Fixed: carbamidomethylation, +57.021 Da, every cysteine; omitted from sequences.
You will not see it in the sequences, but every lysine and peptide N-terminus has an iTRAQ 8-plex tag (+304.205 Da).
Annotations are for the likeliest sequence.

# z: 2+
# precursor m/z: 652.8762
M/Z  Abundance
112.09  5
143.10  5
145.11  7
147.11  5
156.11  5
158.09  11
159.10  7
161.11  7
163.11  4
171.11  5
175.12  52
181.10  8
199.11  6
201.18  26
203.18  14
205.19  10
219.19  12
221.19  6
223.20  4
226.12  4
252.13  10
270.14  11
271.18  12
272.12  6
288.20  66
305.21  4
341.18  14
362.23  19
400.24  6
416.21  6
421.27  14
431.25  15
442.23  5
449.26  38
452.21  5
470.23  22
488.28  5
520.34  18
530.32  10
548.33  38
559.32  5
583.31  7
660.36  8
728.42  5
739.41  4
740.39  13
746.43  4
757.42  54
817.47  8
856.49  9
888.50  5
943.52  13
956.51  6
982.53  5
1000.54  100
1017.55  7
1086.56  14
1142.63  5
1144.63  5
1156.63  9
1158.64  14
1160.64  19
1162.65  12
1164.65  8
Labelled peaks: R-NH3 immonium 112.09, y1-NH3+ 158.09, int PT-CO 171.11, y1+ 175.12, int PT-H2O 181.10, int PT 199.11, int PTA-H2O 252.13, int PTA 270.14, y2-NH3+ 271.18, int AAE 272.12, y2+ 288.20, cleaved tag 305.21, int PTAA 341.18, b1+ 362.23, a2+ 421.27, b2-H2O+ 431.25, b2+ 449.26, int PTAAE 470.23, y4+ 488.28, a3+ 520.34, b3-H2O+ 530.32, b3+ 548.33, y5+ 559.32, int PTAAEI 583.31, y6+ 660.36, b5-H2O+ 728.42, y7-H2O+ 739.41, y7-NH3+ 740.39, b5+ 746.43, y7+ 757.42, b6+ 817.47, y8+ 856.49, b7+ 888.50, y9+ 943.52, b8+ 1017.55
Best hit: GSVPTAAEIR, probability 0.99
Chemical formula: C49[13C]7H97N16[15N]O18
Error: -1.9 ppm
Share of listed intensity explained: 61%
Cleavages seen: 9 of 9
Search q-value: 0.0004
Measured neutral mass: 1303.738 Da
Stretches of unproven order: none

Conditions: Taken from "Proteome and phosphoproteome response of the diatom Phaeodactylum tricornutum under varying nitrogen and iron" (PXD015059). The sample was sourced from Phaeodactylum tricornutum. Recorded for this sample: material: cells. Digested with trypsin. Acquisition was done on LTQ Orbitrap Velos.